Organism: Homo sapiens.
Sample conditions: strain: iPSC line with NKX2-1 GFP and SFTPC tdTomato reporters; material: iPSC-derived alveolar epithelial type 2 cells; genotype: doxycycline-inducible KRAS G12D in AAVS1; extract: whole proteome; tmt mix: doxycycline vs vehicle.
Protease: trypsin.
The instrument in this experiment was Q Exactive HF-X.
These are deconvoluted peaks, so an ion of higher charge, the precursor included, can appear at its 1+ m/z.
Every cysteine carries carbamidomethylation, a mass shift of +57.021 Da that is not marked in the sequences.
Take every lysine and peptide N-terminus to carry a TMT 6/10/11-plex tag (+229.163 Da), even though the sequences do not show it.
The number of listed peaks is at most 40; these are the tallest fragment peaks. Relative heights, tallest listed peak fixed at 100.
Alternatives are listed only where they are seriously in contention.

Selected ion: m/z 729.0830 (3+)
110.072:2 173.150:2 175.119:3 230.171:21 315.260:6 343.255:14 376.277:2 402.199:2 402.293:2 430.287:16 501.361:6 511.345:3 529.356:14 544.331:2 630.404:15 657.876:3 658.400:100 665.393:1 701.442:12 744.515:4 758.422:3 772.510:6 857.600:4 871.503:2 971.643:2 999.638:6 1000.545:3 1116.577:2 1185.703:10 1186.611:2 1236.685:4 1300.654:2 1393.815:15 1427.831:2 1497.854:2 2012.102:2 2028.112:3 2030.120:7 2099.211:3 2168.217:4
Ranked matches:
1. KGQLNADEISLRPAQS: good, 90%
Modified residues: only the fixed ones | Molecular formula: C88[13C]8H163N25[15N]2O30 | Calculated mass: 2184.2268 Da | Precursor error: +0.2 ppm | Bond coverage: 7 of 15 | Protein: Eukaryotic translation initiation factor 4 gamma 2 (EIF4G2, P78344) | Organism: Homo sapiens | Specificity: one end was not made by the enzyme | Order taken from the database: K1-Q3, A6-D7, S10-R12, P13-S16
Fragment matches: y4 402.199; y7 758.422; y8 871.503; y9 1000.545; y11 1186.611; y12 1300.654; b3 772.510; b5 999.638; b7 1185.703; b8++ 657.876; b9 1427.831; a3 744.515; a5 971.643; tag ion 230.171